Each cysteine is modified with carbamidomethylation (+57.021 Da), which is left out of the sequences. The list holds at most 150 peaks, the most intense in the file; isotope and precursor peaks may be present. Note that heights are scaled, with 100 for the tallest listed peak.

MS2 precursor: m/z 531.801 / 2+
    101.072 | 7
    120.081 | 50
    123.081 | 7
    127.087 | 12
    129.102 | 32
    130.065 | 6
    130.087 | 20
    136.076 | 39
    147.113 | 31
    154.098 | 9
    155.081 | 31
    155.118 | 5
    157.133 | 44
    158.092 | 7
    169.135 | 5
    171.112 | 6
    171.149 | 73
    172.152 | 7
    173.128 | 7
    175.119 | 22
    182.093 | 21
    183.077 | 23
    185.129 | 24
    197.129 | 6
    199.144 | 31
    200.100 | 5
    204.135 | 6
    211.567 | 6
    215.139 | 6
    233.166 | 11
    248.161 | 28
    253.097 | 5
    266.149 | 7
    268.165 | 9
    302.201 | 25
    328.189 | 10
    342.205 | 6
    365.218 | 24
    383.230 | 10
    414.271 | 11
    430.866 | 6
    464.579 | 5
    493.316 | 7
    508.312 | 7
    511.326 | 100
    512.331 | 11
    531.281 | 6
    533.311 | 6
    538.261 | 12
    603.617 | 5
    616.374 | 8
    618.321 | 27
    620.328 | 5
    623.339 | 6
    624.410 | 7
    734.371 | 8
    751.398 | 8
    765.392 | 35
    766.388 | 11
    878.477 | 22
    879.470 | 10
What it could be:
* AILFEVQSR 95%
Mods: none
Monoisotopic mass: 1061.5869 Da
Share of listed intensity explained: 24%
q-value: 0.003
Protein: Coatomer subunit alpha (PHATRDRAFT_21929, B7G4Z7)
Organism: Phaeodactylum tricornutum
Interpreted peaks:
- immonium Q, 101.072
- immonium F, 120.081
- a2+, 157.133
- y1-NH3+, 158.092
- y1+, 175.119
- b2+, 185.129
- y5+, 618.321
- y6+, 765.392
- y7+, 878.477

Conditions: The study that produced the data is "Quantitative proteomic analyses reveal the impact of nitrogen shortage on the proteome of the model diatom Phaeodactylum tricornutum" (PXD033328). The origin of the sample is Phaeodactylum tricornutum. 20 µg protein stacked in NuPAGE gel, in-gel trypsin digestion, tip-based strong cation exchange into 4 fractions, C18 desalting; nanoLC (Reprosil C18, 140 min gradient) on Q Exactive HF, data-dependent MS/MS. Sample conditions: strain: Pt1 CCMP2561; material: cells; time: 7 days. Digestion: trypsin. Acquisition details: instrument Q Exactive HF, fragmentation HCD.